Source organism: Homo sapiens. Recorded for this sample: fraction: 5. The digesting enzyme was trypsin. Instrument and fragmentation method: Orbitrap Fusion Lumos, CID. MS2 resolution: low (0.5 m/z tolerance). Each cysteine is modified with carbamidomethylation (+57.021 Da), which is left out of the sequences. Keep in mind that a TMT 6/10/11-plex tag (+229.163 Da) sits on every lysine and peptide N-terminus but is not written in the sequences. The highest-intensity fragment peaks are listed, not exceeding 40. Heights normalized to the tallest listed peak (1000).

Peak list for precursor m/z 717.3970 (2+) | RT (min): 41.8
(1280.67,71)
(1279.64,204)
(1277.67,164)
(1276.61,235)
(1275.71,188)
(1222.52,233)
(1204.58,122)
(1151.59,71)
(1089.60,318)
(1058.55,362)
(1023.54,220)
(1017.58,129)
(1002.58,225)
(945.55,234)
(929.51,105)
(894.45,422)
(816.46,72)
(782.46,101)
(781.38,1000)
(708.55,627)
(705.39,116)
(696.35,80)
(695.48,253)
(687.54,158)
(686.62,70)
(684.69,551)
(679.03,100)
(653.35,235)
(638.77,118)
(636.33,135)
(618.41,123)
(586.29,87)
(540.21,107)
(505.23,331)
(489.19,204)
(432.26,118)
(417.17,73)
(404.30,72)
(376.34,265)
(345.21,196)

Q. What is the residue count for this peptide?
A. 9 residues long.

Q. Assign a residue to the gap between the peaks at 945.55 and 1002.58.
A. The match is glycine (G): gap 57.03, residue mass 57.02.

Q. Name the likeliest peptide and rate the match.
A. DSGPETLEK
ID confidence: 0.99
Also possible: none

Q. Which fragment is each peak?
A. 708.55 prec-H2O++; 1058.55 b8; 505.23 y2; 1089.60 y8; 376.34 y1; 945.55 y6; 1002.58 y7; 489.19 b3; 345.21 b1; 618.41 y3; 432.26 b2; 929.51 b7; 586.29 b4; 404.30 a2; 816.46 b6

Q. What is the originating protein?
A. Junction-mediating and -regulatory protein (JMY, Q8N9B5), residues 831 to 839.

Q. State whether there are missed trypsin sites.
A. No site was missed.